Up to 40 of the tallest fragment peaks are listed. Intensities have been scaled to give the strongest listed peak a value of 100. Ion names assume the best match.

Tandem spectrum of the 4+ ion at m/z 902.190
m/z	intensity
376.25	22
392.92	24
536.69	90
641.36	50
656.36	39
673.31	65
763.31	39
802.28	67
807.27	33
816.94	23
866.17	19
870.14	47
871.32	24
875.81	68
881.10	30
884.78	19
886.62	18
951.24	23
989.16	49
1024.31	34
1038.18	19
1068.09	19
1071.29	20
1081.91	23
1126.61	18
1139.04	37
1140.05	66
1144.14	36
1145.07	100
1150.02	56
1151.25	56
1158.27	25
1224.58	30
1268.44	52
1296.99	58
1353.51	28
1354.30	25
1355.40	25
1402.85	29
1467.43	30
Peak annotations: y1+ +K[TMT6plex] 376.25; y3+ +HC[Carbamidomethyl] 673.31; y4+ +E 802.28; y7+ +GLV 1071.29; y15++ 1145.07; y15+++ 763.31; y16++ +C[Carbamidomethyl] 1224.58; y16+++ 816.94; y20+++ 989.16; y21+++ +F 1038.18; b3+ +[TMT6plex]-YTF 641.36; b7+ 1158.27; b13++ 1081.91; b16++ +DQE 1268.44; b17++ +G 1296.99; b18++ +L 1353.51; b19++ +V 1402.85; b20++ +E 1467.43; b21+++ +H 1024.31; b11++ or y19-NH3+++ 951.24
Match: [TMT6plex]-YTFPC[Carbamidomethyl]PYC[Carbamidomethyl]PEK[TMT6plex]NFDQEGLVEHC[Carbamidomethyl]K[TMT6plex] (confident, 99%)
Modifications: a TMT 6/10/11-plex tag on the N-terminus, carbamidomethylation on C5, carbamidomethylation on C8, a TMT 6/10/11-plex tag on K11, carbamidomethylation on C22 and a TMT 6/10/11-plex tag on K23
Molecular formula: C153[13C]12H244N35[15N]3O46S3
Calculated mass: 3604.7398 Da
Share of listed intensity explained: 51%
Taxon: Homo sapiens
Neutral mass: 3604.731 Da

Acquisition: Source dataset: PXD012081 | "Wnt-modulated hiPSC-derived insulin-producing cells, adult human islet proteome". Taxonomy: Homo sapiens. Sample details: run type: fraction series; material: hiPSC-derived pancreatic endocrine cells and adult pancreatic islets (mixed in TMT pool); extract: basic pH reversed-phase peptide fraction. Digestion of the proteins employed trypsin. Data were collected with CID fragmentation on Orbitrap Fusion. Expect fragment mass errors of up to 0.5 m/z.